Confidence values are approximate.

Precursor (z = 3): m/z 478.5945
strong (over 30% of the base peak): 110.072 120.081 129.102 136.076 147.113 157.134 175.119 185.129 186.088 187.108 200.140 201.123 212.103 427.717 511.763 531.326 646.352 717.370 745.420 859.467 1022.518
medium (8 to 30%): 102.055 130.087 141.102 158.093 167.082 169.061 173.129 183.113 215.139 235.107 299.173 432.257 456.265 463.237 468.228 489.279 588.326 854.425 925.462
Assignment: IANIPAHEYHIR (secure, 99%)
Elemental formula: C65H100N20O17
Calculated monoisotopic mass: 1432.7575 Da
Matched intensity: 54%
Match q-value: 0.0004
From protein: Large ribosomal subunit protein bL35m (mrpl-35, Q21454)
Measured neutral mass: 1432.762 Da
Peptide ends: one end was not made by the enzyme
Labelled peaks: 511.76 y(8)++; 1022.52 y(8); 110.07 Imm-H; 427.72 y(6)++; 186.09 internal-AN; 175.12 y(1); 157.13 a(2); 185.13 b(2); 136.08 Imm-Y; 717.37 y(5); 588.33 y(4); 925.46 y(7); 854.43 y(6); 463.24 y(7)++; 299.17 b(3); 102.06 Imm-E; 158.09 y(1)-NH3

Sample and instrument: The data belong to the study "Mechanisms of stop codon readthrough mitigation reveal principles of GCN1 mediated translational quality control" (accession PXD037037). Organisms in this study: Caenorhabditis elegans and Homo sapiens. The digest was prepared with trypsin. The instrument in this experiment was Q Exactive HF; ions were fragmented by HCD.